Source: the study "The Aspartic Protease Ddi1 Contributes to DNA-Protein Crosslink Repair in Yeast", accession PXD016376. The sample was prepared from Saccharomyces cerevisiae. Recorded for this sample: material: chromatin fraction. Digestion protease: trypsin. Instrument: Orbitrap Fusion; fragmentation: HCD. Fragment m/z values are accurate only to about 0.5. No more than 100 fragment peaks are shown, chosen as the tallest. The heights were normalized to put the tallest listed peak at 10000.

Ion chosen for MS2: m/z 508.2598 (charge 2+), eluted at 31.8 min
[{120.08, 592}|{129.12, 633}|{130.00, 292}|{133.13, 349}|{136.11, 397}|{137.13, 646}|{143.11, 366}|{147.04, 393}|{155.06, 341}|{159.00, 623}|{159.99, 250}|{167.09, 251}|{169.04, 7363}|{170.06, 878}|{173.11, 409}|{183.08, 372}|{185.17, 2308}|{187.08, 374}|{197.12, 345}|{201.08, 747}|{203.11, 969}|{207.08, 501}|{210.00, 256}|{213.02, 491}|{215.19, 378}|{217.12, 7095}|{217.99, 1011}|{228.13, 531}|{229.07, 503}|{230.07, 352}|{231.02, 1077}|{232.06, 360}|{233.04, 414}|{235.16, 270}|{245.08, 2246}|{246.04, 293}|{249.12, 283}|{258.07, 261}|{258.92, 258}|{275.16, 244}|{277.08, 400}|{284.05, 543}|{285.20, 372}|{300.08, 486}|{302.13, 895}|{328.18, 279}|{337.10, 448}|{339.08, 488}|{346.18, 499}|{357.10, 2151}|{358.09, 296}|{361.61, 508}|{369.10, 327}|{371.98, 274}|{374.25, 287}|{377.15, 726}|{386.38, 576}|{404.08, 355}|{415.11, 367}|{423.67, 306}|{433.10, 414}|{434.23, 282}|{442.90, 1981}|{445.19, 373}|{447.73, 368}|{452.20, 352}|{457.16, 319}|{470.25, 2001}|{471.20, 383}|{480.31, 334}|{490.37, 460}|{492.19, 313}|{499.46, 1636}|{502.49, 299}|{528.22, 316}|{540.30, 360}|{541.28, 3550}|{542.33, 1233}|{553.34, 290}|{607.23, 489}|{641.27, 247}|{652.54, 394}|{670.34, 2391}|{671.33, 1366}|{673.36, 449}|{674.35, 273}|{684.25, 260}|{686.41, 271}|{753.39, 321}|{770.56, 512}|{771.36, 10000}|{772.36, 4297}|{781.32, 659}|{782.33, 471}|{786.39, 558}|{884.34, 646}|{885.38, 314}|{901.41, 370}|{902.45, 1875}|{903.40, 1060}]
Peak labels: 185.17 is y1, 300.08 is y2, 357.10 is y3, 470.25 is y4, 541.28 is y5, 670.34 is y6, 771.36 is y7, 902.45 is y8, 245.08 is b2, 346.18 is b3, 167.09 is y1-18, 753.39 is y7-18, 442.90 is y8-18^2, 328.18 is b3-18, 457.16 is b4-18, 528.22 is b5-18, 217.12 is a2, 499.46 is prec-18^2, 358.09 is y3+i, 471.20 is y4+i, 542.33 is y5+i, 671.33 is y6+i, 772.36 is y7+i, 903.40 is y8+i
Proposed peptide: LMTEAIGDR[Label:13C(6)15N(4)]
Confidence: almost certain, 99%
Mods: a heavy SILAC label on R9
Chemical formula: C35[13C]6H72N8[15N]4O15S
Monoisotopic mass: 1014.5043 Da
Precursor mass error: +0.7 ppm
Bond coverage: 8 of 8
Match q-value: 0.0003
Order not fixed by the main ion series: none